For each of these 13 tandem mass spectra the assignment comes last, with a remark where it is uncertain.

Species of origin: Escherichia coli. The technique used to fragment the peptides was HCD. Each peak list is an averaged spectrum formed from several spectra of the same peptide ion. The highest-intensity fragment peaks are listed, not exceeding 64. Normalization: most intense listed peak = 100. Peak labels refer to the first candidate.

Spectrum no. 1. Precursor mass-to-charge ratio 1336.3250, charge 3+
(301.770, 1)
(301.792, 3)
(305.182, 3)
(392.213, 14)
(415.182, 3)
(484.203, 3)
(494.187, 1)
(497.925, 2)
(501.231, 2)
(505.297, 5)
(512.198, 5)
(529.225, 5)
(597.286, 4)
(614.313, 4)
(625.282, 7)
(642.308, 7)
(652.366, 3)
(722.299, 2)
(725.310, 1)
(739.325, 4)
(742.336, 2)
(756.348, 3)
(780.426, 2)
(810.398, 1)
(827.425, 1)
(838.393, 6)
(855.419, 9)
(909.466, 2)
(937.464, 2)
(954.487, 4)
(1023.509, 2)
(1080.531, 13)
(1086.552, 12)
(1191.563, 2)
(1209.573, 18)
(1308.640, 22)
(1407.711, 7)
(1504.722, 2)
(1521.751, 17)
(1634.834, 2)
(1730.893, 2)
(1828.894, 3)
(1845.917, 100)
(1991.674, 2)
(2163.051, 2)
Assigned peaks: 305.182 y3, 392.213 y4, 505.297 y5, 652.366 y6, 780.426 y7, 909.466 y8, 1023.509 y9, 1080.531 y10, 1209.573 y11, 1308.640 y12, 1407.711 y13, 1191.563 y11-H2O, 1504.722 y14-H2O, 415.182 internal LGED
Top candidate: WVVSAAHC[Carbamidomethyl]YKSGIQVRLGEDN[Deamidated]IN[Deamidated]VVEGNEQFISASK
P(correct): 40%
Could also be: WVVSAAHC[Carbamidomethyl]YKSGIQ[Deamidated]VRLGEDN[Deamidated]INVVEGNEQFISASK (20%); WVVSAAHC[Carbamidomethyl]YKSGIQVR[Deamidated]LGEDN[Deamidated]INVVEGNEQFISASK (20%)
Too few site-determining ions to place the modification firmly.

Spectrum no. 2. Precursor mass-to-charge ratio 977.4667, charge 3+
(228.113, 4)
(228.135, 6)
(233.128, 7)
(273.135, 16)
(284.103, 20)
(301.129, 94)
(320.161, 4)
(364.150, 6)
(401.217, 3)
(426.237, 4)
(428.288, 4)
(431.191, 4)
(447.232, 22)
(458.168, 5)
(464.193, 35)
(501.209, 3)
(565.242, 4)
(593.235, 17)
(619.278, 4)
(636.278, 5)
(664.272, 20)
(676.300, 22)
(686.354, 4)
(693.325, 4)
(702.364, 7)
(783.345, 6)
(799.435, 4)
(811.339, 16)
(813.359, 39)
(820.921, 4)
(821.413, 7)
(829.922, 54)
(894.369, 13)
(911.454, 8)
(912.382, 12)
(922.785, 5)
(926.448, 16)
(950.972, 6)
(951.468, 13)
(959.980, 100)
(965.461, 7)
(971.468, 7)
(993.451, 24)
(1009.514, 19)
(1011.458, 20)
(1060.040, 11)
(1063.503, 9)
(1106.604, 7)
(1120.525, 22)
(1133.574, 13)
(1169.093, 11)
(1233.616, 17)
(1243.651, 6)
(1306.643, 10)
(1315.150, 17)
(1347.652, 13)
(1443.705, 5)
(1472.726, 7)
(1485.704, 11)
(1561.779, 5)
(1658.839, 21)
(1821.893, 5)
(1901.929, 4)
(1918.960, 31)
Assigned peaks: 447.232 y4, 619.278 y6, 676.300 y7, 813.359 y8, 926.448 y9, 1063.503 y10, 1120.525 y11, 1233.616 y12, 301.129 b2, 464.193 b3, 593.235 b4, 664.272 b5, 811.339 b6, 912.382 b7, 1011.458 b8, 1443.705 y14-H2O, 821.413 y16-H2O++, 1901.929 y18-H2O, 951.468 y18-H2O++, 894.369 b7-H2O, 993.451 b8-H2O, 273.135 a2, 565.242 a4, 636.278 a5, 783.345 a6, 971.468 p-H2O+++, 320.161 internal AFT, 364.150 internal YEA, 501.209 internal HYEA
Top candidate: YHYEAFTVPYPTLN[Deamidated]LGHIHGGDASNR
P(correct): 99%

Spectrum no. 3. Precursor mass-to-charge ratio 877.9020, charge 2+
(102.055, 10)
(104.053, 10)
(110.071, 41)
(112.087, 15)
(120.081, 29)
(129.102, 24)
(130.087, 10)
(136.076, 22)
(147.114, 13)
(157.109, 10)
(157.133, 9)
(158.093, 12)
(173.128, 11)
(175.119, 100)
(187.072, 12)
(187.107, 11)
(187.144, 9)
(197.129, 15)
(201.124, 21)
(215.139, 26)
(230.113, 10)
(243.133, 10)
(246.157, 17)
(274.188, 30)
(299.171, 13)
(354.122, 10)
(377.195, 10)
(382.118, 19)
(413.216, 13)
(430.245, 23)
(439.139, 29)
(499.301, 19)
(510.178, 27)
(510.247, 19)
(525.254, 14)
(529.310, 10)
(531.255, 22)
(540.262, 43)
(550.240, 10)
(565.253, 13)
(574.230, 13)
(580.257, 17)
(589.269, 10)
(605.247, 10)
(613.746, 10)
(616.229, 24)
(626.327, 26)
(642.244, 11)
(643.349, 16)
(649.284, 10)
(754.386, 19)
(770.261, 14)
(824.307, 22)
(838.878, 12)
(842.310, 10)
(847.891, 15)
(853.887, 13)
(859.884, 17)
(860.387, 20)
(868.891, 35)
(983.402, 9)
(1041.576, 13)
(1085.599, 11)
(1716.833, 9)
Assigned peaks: 175.119 y1, 246.157 y2, 430.245 y4, 529.310 y5, 643.349 y6, 1041.576 y10, 299.171 b4, 983.402 b10, 157.109 y1-H2O, 158.093 y1-NH3, 413.216 y4-NH3, 626.327 y6-NH3, 754.386 y7-H2O, 589.269 y11-NH3++, 868.891 p-H2O++, 102.055 Imm-E, 104.053 Imm-M, 112.087 Imm-R-NH3
Top candidate: AGLGMMDGVLENVPSAR + a potassium ion in place of a proton (+37.956 Da) (site open)
P(correct): 99%

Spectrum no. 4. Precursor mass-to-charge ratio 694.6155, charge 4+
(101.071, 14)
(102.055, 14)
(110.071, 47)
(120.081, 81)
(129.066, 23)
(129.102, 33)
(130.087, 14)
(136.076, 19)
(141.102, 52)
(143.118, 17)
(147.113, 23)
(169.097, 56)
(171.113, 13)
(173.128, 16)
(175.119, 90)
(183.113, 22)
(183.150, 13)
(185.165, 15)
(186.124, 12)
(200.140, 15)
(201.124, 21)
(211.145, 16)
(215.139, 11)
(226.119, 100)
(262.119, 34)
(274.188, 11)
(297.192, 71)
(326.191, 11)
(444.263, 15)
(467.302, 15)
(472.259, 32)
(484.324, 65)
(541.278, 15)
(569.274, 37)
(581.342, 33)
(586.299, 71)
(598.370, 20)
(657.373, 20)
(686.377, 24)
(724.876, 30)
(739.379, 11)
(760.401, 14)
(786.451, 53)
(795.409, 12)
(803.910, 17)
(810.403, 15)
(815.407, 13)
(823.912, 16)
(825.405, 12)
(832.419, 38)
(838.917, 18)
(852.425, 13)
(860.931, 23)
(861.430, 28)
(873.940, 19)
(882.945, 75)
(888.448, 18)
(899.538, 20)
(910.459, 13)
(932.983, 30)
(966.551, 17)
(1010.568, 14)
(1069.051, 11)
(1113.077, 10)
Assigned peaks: 175.119 y1, 274.188 y2, 484.324 y4, 598.370 y5, 786.451 y7, 899.538 y8, 724.876 y14++, 760.401 y15++, 803.910 y16++, 832.419 y17++, 882.945 y18++, 129.066 b2, 467.302 y4-NH3, 581.342 y5-NH3, 823.912 y17-NH3++, 873.940 y18-H2O++, 795.409 b9-H2O, 101.071 a2, 200.140 a3, 226.119 internal PAG, 472.259 internal PAGVF, 586.299 internal PAGVFN, 120.081 Imm-F
Top candidate: AGVPAGVFNVVTGSAGAVGNELTSNPLVR and a sodium ion in place of a proton (+21.982 Da), position not fixed by the fragments
P(correct): 90%

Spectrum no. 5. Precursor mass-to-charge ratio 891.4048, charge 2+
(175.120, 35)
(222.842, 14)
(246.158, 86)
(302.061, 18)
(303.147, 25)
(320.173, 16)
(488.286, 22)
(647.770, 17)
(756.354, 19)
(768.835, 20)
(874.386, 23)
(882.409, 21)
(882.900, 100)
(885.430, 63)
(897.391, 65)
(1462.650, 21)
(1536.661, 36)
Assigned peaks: 175.120 y1, 246.158 y2, 488.286 y4, 885.430 y7, 1462.650 y12, 320.173 b2, 897.391 b7, 647.770 b10++, 1536.661 b12, 768.835 b12++, 303.147 b2-NH3, 882.409 p-H2O++, 882.900 p-NH3++
Top candidate: YRYANNDMHELEAR
P(correct): 90%

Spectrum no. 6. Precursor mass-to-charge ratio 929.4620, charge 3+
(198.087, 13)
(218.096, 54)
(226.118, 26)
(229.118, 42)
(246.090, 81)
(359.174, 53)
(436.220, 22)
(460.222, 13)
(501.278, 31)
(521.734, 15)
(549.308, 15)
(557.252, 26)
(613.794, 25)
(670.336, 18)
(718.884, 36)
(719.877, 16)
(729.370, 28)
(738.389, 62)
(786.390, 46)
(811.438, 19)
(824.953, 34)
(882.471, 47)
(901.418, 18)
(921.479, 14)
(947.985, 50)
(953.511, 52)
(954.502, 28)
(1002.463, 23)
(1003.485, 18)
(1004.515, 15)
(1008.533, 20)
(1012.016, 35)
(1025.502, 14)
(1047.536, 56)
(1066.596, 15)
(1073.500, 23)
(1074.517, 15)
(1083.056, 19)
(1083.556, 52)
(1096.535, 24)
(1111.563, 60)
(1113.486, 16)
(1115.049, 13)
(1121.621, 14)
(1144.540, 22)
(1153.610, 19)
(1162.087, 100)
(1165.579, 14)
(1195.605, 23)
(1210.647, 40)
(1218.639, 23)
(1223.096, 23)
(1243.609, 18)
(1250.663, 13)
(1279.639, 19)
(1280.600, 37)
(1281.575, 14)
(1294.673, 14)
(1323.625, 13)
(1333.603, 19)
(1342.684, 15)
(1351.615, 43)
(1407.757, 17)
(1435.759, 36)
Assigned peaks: 436.220 y4, 549.308 y5, 811.438 y7, 882.471 y8, 953.511 y9, 1066.596 y10, 1153.610 y11, 1210.647 y12, 1435.759 y14, 921.479 y18++, 1115.049 y21++, 1165.579 y22++, 1223.096 y23++, 1279.639 y24++, 229.118 b2, 1280.600 b11, 1351.615 b12, 1111.563 b10-H2O, 1333.603 b12-H2O, 1323.625 a12, 954.502 y9 isotope
Top candidate: EVLDTC[Carbamidomethyl]QVIAEAPQGSIAAYVISMAK with a sodium ion in place of a proton (+21.982 Da); the site is not settled
P(correct): 99%

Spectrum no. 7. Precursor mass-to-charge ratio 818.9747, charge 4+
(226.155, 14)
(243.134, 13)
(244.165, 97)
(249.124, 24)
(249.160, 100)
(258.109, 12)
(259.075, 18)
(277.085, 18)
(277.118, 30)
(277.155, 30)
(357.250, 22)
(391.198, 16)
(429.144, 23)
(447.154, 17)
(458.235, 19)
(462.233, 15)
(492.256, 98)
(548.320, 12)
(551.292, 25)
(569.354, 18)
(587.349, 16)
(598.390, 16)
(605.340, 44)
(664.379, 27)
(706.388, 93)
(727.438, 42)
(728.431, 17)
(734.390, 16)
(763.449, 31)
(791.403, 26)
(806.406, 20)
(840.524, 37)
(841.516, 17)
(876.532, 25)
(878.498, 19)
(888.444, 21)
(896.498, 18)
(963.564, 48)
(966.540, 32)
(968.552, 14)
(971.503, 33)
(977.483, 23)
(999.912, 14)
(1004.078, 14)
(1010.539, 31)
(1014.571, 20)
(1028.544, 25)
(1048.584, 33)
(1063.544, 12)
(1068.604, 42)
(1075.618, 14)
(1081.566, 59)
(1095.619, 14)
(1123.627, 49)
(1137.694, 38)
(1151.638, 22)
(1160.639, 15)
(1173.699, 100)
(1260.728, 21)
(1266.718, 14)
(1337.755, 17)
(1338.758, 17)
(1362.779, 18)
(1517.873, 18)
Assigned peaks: 244.165 y2, 357.250 y3, 598.390 y5, 727.438 y6, 840.524 y7, 1137.694 y10, 569.354 y10++, 1266.718 y11, 1337.755 y12, 878.498 y16++, 1075.618 y20++, 277.155 b2, 391.198 b3, 462.233 b4, 896.498 b8, 1010.539 b10, 1123.627 b11, 1517.873 b15, 968.552 b19++, 1004.078 b20++, 1068.604 b21++, 1160.639 b23++, 226.155 y2-H2O, 1151.638 b23-H2O++, 249.160 a2, 1095.619 a11, 728.431 y6 isotope, 841.516 y7 isotope, 1338.758 y12 isotope
Top candidate: YLNAIIHAGGLPIALPHALAEPSLLEQLLPK
P(correct): 99%

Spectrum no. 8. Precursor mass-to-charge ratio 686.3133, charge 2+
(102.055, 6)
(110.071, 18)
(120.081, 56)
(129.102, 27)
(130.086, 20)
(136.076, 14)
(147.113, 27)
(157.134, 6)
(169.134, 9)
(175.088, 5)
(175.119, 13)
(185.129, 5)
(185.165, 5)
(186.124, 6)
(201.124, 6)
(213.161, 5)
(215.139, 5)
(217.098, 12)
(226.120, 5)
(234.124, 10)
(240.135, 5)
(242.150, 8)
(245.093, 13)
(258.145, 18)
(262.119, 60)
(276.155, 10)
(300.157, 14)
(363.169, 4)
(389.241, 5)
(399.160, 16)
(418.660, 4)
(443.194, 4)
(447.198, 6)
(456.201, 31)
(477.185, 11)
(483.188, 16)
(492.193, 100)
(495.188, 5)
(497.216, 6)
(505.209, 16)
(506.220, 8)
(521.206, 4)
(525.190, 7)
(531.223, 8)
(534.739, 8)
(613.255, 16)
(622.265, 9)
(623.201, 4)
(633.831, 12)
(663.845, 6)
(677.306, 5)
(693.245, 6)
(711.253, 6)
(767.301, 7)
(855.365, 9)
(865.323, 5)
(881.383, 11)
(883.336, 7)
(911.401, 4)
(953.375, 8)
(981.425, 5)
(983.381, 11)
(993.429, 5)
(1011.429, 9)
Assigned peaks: 147.113 y1, 276.155 y2, 389.241 y3, 613.255 y5, 1011.429 y9, 506.220 y9++, 262.119 b2, 983.381 b9, 129.102 y1-H2O, 130.086 y1-NH3, 258.145 y2-H2O, 525.190 y4-NH3, 711.253 y6-NH3, 399.160 y7-H2O++, 993.429 y9-H2O, 497.216 y9-H2O++, 245.093 b2-NH3, 234.124 a2, 677.306 p-H2O++, 623.201 internal PVSDAD[Cation:K], 102.055 Imm-E, 120.081 Imm-F
Top candidate: FNVPVSDADIEK, carrying a potassium ion in place of a proton (+37.956 Da) at an undetermined site
P(correct): 99%

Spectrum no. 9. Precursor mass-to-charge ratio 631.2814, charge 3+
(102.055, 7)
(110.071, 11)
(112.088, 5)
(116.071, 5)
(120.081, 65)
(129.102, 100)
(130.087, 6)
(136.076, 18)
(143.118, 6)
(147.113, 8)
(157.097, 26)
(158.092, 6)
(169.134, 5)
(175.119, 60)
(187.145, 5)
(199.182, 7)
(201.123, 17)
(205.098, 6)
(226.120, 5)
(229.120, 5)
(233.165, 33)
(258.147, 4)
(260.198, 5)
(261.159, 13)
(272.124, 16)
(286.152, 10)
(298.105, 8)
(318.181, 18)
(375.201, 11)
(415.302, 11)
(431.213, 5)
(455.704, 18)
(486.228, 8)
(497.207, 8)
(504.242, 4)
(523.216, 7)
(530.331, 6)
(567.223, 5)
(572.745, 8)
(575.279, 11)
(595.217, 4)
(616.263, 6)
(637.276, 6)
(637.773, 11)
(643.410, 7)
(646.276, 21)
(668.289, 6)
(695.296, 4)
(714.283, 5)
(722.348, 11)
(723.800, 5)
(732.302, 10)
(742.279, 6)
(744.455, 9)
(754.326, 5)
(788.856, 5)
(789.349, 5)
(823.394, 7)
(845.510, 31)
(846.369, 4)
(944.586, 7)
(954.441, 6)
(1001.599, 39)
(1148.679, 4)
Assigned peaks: 175.119 y1, 375.201 y3, 504.242 y4, 575.279 y5, 722.348 y6, 823.394 y7, 954.441 y8, 754.326 y13++, 157.097 b2, 272.124 b3, 595.217 b6, 742.279 b7, 158.092 y1-NH3, 286.152 y2-H2O, 486.228 y4-H2O, 129.102 a2, 567.223 a6, 714.283 a7, 201.123 internal DL-CO, 229.120 internal DL, 102.055 Imm-E, 112.088 Imm-R-NH3, 120.081 Imm-F
Top candidate: GVDLGDFPVMTFAEAER with a potassium ion in place of a proton (+37.956 Da) (unlocalised)
P(correct): 99%

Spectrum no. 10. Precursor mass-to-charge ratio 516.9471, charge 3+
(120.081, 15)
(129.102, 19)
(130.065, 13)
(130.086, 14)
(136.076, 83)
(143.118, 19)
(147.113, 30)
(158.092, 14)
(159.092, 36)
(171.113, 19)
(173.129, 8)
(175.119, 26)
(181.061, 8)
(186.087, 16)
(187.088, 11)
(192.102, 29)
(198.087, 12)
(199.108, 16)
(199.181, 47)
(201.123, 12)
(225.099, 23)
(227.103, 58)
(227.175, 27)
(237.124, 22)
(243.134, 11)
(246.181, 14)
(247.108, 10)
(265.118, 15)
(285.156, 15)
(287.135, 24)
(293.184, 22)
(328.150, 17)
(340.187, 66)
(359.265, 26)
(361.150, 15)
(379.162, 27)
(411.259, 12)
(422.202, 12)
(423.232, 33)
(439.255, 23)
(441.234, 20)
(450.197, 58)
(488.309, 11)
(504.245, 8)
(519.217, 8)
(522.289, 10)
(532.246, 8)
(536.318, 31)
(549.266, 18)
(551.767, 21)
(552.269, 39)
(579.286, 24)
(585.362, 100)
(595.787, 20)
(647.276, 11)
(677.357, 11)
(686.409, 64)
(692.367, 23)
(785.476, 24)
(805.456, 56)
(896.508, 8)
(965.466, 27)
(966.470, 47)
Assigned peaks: 147.113 y1, 246.181 y2, 359.265 y3, 488.309 y4, 585.362 y5, 293.184 y5++, 686.409 y6, 785.476 y7, 265.118 b2, 379.162 b3, 450.197 b4, 549.266 b5, 129.102 y1-H2O, 130.086 y1-NH3, 896.508 y8-NH3, 247.108 b2-H2O, 361.150 b3-H2O, 532.246 b5-NH3, 237.124 a2, 422.202 a4, 285.156 internal NAV, 287.135 internal TNA, 328.150 internal TPE, 340.187 internal PEL, 439.255 internal PELV, 441.234 internal TPEL, 136.076 Imm-Y
Top candidate: YTNAVSQVTPELVK
P(correct): 99%

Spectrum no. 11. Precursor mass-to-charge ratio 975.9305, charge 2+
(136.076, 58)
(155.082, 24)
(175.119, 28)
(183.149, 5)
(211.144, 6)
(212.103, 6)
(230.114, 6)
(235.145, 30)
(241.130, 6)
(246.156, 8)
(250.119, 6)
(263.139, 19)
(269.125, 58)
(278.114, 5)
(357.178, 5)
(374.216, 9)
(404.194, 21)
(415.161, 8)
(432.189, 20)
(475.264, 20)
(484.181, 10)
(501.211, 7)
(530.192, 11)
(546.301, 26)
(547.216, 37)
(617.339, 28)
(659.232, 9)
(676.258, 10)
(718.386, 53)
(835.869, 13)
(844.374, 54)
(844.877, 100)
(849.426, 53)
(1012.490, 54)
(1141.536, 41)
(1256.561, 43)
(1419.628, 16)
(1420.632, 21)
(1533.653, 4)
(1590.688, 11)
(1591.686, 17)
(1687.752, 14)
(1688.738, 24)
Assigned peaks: 175.119 y1, 246.156 y2, 374.216 y3, 475.264 y4, 546.301 y5, 617.339 y6, 718.386 y7, 849.426 y8, 1012.490 y9, 1141.536 y10, 1256.561 y11, 1419.628 y12, 1591.686 y14, 1688.738 y15, 263.139 b2, 835.869 y15-H2O++, 235.145 a2, 155.082 internal PG, 212.103 internal TQ-H2O, 230.114 internal TQ, 136.076 Imm-Y, 1420.632 y12 isotope
Top candidate: VYPGN[Deamidated]YDEYMTAATQAR
P(correct): 99%

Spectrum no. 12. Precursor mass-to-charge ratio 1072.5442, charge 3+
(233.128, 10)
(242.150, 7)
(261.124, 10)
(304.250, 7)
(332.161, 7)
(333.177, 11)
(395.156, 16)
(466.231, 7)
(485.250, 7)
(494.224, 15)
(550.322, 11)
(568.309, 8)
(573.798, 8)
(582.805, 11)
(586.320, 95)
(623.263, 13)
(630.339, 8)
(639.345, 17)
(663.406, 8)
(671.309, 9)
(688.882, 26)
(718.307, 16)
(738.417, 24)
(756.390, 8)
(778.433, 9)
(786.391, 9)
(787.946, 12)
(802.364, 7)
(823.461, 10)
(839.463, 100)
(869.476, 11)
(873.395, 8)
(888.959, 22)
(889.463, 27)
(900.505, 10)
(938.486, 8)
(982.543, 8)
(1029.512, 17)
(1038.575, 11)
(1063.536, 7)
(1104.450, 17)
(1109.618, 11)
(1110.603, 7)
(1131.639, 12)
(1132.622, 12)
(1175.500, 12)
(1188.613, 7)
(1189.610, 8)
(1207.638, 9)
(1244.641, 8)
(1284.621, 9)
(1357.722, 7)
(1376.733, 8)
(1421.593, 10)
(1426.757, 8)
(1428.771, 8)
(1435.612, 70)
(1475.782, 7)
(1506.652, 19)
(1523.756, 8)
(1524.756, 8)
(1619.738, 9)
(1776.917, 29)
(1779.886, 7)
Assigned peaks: 333.177 y3, 586.320 y6, 839.463 y9, 756.390 b7, 869.476 b8, 982.543 b9, 1244.641 b11, 1357.722 b12, 1428.771 b13, 568.309 y6-H2O, 582.805 y12-NH3++, 332.161 internal ALM[Oxidation], 550.322 internal PPELI, 663.406 internal PPELII
Top candidate: YGVPPELIIDFLALM[Oxidation]GDSSDNIPGVPGVGEK
P(correct): 90%

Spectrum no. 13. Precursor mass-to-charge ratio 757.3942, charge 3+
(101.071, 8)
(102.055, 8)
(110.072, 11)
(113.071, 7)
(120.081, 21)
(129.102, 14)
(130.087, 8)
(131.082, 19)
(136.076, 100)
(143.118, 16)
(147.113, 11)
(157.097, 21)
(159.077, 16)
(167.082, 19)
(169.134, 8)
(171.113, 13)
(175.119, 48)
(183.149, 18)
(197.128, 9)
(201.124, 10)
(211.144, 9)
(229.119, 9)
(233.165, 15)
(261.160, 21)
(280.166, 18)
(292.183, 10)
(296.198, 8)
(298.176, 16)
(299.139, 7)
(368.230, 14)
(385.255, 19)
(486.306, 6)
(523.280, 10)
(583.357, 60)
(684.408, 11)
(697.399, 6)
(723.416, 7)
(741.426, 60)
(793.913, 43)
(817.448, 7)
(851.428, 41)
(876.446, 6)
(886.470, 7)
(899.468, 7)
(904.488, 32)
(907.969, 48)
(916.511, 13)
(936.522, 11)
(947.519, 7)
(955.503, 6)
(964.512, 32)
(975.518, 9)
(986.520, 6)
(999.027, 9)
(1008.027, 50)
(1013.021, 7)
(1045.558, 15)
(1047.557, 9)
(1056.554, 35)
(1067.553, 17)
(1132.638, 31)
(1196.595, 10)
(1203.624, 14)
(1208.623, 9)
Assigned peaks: 175.119 y1, 385.255 y3, 486.306 y4, 583.357 y5, 292.183 y5++, 684.408 y6, 741.426 y7, 904.488 y8, 1067.553 y9, 1196.595 y10, 851.428 y15++, 907.969 y16++, 964.512 y17++, 1008.027 y18++, 1056.554 y19++, 159.077 b2, 876.446 b9, 975.518 b10, 1203.624 b12, 368.230 y3-NH3, 723.416 y7-H2O, 955.503 y17-H2O++, 999.027 y18-H2O++, 1047.557 y19-H2O++, 131.082 a2, 947.519 a10, 143.118 internal GI-CO, 171.113 internal GI, 183.149 internal PL-CO, 201.124 internal SL, 211.144 internal PL, 229.119 internal VE, 280.166 internal PSL-H2O, 298.176 internal PSL, 102.055 Imm-E, 136.076 Imm-Y
Top candidate: ASPSLLDGIVVEYYGTPTPLR, carrying a sodium ion in place of a proton (+21.982 Da) at an undetermined site
P(correct): 99%